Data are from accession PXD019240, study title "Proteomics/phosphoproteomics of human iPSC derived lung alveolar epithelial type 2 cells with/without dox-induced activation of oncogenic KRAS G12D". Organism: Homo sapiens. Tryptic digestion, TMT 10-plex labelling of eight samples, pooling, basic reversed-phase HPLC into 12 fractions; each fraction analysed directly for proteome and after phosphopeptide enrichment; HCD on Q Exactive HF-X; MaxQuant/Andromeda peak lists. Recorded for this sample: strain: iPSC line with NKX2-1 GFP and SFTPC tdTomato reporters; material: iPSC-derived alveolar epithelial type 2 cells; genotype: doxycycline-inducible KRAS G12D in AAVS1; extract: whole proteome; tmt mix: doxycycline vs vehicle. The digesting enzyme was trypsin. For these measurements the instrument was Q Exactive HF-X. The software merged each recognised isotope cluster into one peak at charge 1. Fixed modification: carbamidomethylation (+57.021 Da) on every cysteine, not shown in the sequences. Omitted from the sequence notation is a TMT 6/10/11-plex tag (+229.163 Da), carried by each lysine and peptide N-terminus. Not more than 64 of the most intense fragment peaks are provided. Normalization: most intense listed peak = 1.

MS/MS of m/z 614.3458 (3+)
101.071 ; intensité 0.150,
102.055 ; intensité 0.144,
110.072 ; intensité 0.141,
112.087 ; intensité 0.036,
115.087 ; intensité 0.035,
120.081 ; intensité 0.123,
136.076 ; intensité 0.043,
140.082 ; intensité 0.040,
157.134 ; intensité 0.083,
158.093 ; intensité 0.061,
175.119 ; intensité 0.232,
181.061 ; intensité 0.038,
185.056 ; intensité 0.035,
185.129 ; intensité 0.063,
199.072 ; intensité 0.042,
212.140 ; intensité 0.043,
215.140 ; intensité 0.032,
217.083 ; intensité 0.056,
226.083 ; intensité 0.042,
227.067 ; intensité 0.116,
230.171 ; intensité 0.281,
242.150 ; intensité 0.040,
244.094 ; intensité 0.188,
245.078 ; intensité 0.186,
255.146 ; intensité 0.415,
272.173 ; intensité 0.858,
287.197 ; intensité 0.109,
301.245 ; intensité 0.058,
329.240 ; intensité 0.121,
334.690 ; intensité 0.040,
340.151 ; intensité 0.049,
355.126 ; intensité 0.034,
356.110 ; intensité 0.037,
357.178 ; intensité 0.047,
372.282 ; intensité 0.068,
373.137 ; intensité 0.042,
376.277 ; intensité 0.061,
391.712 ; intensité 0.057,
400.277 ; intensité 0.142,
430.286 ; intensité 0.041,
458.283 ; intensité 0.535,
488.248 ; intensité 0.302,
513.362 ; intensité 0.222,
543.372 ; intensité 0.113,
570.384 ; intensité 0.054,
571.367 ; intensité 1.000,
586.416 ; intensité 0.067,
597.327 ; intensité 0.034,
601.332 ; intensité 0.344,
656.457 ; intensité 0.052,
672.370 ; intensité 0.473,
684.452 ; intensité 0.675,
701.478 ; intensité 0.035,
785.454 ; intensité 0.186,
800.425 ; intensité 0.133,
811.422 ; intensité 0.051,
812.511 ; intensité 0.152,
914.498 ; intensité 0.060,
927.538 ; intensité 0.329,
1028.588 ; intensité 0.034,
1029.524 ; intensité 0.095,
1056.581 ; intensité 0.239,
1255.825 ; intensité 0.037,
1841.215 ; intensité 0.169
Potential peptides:
* VELLQDELALSEPR (99%)
Calculated monoisotopic mass: 1840.0145 Da | Explained intensity: 80% | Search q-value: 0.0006 | Order not fixed by the main ion series: S11-E12
Peak identities: 175.119 is y1 | 272.173 is y2 | 488.248 is y4 | 601.332 is y5 | 672.370 is y6 | 785.454 is y7 | 914.498 is y8 | 1029.524 is y9 | 329.240 is b1 | 458.283 is b2 | 571.367 is b3 | 684.452 is b4 | 812.511 is b5 | 927.538 is b6 | 1056.581 is b7 | 158.093 is y1-NH3 | 255.146 is y2-NH3 | 301.245 is a1 | 430.286 is a2 | 543.372 is a3 | 656.457 is a4 | 1028.588 is a7 | 157.134 is LA-CO internal | 185.129 is LA internal | 199.072 is SE-H2O internal | 217.083 is SE internal | 227.067 is DE-H2O internal | 242.150 is LQ internal | 244.094 is QD internal | 245.078 is DE internal | 355.126 is QDE-H2O internal | 357.178 is LQD internal | 373.137 is QDE internal | 101.071 is immonium Q | 102.055 is immonium E | 112.087 is immonium R-NH3 | 230.171 is cleaved tag